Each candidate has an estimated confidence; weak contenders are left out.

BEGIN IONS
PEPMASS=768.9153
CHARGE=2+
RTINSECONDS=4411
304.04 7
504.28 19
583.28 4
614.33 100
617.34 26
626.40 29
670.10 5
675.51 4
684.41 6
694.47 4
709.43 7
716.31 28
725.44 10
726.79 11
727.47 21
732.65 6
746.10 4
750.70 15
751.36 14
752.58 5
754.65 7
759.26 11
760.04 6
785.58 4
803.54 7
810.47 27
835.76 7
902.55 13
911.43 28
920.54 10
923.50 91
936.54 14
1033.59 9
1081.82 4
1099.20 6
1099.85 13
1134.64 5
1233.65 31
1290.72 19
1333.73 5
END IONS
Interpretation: YVHLITPVPGGVGPM
Certainty: near certain
Lower-ranked matches: none
Modified residues: none
Share of listed intensity explained: 61%
Cleavages seen: 7 of 14
Protein: C-1-tetrahydrofolate synthase, cytoplasmic (ADE3, P07245)
Protein positions: 269-283
Organism: Saccharomyces cerevisiae
Neutral mass: 1535.816 Da
Peptide ends: one end was not made by the enzyme
Order taken from the database: Y1-I5, P7-V8, P9-G11
Identified fragments:
  304.04 y3+
  614.33 y7+
  810.47 y9+
  911.43 y10+
  626.40 b5+
  727.47 b6+
  923.50 b8+
  1134.64 b11+
  1233.65 b12+
  617.34 b12++
  1290.72 b13+
  694.47 b14++
  709.43 b6-H2O+

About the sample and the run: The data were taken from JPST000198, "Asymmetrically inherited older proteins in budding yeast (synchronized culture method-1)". Sample origin: Saccharomyces cerevisiae. Sample conditions: material: mother cells; treatment: alpha-factor synchronization; time: one cell cycle after G1 release; fraction: fraction 14. Peptides were produced with trypsin as the protease. Source instrument: LTQ Orbitrap. Low-resolution MS/MS; allow 0.5 m/z on fragment masses.